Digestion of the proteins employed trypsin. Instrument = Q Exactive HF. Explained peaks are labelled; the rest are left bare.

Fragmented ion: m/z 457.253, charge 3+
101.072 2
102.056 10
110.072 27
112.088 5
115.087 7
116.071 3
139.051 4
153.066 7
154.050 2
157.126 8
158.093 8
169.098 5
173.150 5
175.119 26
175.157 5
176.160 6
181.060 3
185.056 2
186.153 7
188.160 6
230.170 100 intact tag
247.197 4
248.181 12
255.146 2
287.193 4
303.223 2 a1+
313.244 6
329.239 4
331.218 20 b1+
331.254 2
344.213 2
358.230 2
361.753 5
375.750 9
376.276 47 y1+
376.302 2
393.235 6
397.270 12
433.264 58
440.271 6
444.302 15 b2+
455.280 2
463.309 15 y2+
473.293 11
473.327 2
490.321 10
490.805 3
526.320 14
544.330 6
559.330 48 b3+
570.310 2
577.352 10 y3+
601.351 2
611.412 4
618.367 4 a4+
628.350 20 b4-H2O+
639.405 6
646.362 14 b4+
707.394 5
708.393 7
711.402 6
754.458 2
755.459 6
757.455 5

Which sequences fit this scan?
[TMT6plex]-TLDSM[Oxidation]NSK[TMT6plex] 0.99